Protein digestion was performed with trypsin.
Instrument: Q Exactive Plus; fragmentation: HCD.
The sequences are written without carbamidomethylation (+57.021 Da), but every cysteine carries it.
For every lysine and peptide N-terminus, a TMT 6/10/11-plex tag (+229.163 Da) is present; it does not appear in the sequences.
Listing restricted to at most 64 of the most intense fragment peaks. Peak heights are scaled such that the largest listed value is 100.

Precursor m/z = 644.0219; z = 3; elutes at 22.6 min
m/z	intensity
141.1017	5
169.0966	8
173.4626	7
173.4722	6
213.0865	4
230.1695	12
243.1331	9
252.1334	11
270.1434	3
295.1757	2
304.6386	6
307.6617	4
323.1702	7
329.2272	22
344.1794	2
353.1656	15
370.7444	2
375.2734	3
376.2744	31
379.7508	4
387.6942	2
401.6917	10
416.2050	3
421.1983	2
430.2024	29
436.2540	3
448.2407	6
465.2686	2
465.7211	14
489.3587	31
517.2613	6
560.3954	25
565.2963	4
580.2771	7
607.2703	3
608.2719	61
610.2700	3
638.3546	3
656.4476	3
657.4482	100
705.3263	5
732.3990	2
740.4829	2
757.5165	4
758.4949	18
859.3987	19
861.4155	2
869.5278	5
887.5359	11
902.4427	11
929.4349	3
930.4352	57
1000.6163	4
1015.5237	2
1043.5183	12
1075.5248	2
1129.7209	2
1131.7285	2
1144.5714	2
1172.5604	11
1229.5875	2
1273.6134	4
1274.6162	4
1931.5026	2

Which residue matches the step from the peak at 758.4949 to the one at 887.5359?
Spacing 129.0410 -> glutamate (E), residue mass 129.0426.

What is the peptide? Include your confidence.
SMCPPGALETPAIK
Reliability: 99%

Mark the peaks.
376.2744: y1; 489.3587: y2; 560.3954: y3; 657.4482: y4; 329.2272: y4++; 758.4949: y5; 379.7508: y5++; 887.5359: y6; 1000.6163: y7; 448.2407: b2; 608.2719: b3; 705.3263: b4; 859.3987: b6; 930.4352: b7; 1043.5183: b8; 1172.5604: b9; 1273.6134: b10; 740.4829: y5-H2O; 370.7444: y5-H2O++; 869.5278: y6-H2O; 580.2771: a3; 902.4427: a7; 1015.5237: a8; 1144.5714: a9; 141.1017: int. PA-CO; 169.0966: int. PA; 243.1331: int. LE; 252.1334: int. PPG; 270.1434: int. TPA; 323.1702: int. PPGA; 344.1794: int. LET; 436.2540: int. PPGAL; 565.2963: int. PPGALE; 230.1695: tag ion; 1274.6162: b10 13C

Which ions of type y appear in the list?
y1, y2, y3, y4, y5, y6 and y7.

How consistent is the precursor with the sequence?
Taking 644.0229 as the calculated m/z, the error equals -1.6 ppm.

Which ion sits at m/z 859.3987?
The peak at m/z 859.3987 is the ion b6, which here means the first 6 residues (SMCPPG), charge 1+.

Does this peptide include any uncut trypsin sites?
Count: 0.